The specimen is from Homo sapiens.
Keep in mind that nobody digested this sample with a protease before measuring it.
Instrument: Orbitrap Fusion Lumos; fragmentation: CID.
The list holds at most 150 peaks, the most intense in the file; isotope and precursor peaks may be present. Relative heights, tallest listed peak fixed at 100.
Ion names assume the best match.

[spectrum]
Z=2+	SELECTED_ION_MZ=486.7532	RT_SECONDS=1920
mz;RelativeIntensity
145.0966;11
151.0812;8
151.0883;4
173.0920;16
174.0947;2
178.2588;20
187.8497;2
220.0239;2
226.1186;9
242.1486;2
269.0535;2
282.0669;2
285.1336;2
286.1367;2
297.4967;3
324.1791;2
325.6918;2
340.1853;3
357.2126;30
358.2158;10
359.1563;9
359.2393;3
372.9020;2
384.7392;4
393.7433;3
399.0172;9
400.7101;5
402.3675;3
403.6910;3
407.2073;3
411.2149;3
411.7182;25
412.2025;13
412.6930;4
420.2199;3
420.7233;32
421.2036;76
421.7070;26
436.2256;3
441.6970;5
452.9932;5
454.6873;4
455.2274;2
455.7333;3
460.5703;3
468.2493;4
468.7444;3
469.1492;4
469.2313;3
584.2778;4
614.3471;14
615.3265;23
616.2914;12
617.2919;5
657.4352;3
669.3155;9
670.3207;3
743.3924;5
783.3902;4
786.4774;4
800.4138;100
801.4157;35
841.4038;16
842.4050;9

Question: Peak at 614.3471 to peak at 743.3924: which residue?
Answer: The distance between the peaks is 129.0453, which fits the residue mass of glutamate (E), 129.0426.

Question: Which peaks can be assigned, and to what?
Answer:
mz,ion
357.2126,y3 +PQL
614.3471,y5 +KE
743.3924,y6 +E
800.4138,y7 +G
400.7101,y7++
436.2256,y8++ +A
173.0920,b2 +TA
359.1563,b4 +GE
616.2914,b6 +KE
841.4038,b8 +PQ
421.2036,b8++
242.1486,y2-H2O
340.1853,y3-NH3
468.2493,y4-H2O
783.3902,y7-NH3
412.2025,b8-H2O++
412.6930,b8-NH3++
145.0966,a2
226.1186,int(PQ)
174.0947,b2 M+1
358.2158,y3 M+1
421.7070,b8++ M+1
617.2919,b6 M+1
801.4157,y7 M+1
842.4050,b8 M+1

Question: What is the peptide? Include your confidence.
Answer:
1. TAGEKEPQL 0.99